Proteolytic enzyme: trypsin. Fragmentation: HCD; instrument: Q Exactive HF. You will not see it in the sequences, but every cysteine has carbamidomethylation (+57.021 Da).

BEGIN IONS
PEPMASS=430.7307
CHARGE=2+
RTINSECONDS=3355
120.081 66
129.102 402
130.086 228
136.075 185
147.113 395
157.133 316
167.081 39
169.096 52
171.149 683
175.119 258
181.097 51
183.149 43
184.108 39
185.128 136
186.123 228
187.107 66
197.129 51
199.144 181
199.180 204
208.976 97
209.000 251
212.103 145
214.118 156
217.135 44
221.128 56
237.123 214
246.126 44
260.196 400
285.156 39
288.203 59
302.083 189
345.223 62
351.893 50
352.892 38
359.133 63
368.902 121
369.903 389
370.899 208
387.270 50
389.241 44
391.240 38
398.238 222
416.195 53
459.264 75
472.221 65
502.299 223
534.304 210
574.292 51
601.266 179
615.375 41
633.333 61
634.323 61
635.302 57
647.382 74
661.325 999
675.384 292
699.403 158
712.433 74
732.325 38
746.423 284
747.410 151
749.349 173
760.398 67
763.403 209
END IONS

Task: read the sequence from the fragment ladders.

With a charge of 2+, the precursor at m/z 430.7307 amounts to 859.447 Da as a neutral molecule.

y ladder from the C-terminus, baseline water + proton = 19.018:
y1 147.113: +128.095 = K
y2 260.196: +113.083 = L/I
y3 389.241: +129.045 = E
y ion 763.403: +374.162 = a gap, left open
From the last y ion to the whole peptide (MH+): 97.05 = P

b series, read from the N-terminus, starting from a proton (1.007):
b2 212.103: +211.096 = possibly N + P (order not shown)
b3 359.133: +147.030 = M(+15.99)
b4 472.221: +113.088 = L/I
b5 601.266: +129.045 = E
End of the b ladder to MH+ - H2O: 241.18 = possibly K + L/I (order not shown)

Joining the ladders at b 212.103 and y 763.403: 114.04 = N

The matching sequence is PNM(ox)IEIK, which has a calculated mass of 859.447 Da. Note that the steps do not separate L from I.

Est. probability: 99%
Fragment annotation: 129.102 y1-H2O; 130.086 y1-NH3; 147.113 y1; 184.108 a2; 212.103 b2; 260.196 y2; 359.133 b3; 389.241 y3; 472.221 b4; 601.266 b5; 699.403 y6-CH4SO; 763.403 y6